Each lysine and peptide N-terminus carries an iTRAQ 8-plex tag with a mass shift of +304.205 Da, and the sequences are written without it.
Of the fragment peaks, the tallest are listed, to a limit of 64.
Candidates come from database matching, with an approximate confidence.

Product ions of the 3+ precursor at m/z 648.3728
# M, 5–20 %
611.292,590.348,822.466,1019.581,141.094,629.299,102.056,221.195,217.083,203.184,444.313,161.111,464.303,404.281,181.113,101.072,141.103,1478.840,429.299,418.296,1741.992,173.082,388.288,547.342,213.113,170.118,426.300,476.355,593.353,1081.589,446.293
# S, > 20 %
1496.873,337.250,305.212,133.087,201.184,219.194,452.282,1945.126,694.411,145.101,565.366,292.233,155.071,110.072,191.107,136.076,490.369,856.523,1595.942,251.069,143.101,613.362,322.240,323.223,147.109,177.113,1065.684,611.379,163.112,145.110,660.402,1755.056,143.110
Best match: FLEQQNKVLDT
Confidence in the match: 98%
Formula: C73[13C]14H143N21[15N]2O26; Theoretical neutral mass: 1942.0985 Da; Error: -1.0 ppm; Bond coverage: 6 of 10; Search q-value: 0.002; Neutral mass: 1942.097 Da; Order taken from the database: Q5-K7, L9-T11
Explained peaks: 101.07 Imm-Q; 102.06 y(1)-H2O; 217.08 y(2)-H2O; 305.21 cleaved tag; 452.28 b(1); 565.37 b(2); 694.41 b(3); 822.47 b(4); 1496.87 b(7); 1595.94 b(8)

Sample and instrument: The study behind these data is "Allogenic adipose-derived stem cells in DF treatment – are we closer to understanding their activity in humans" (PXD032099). The sample was taken from Homo sapiens. Recorded for this sample: material: wound scraping; clinical group: neuropathic diabetic foot ulcer. The proteins were cleaved with trypsin. Measured on Q Exactive. The peak lists were processed by MaxQuant, which moves fragments of known charge to their 1+ m/z.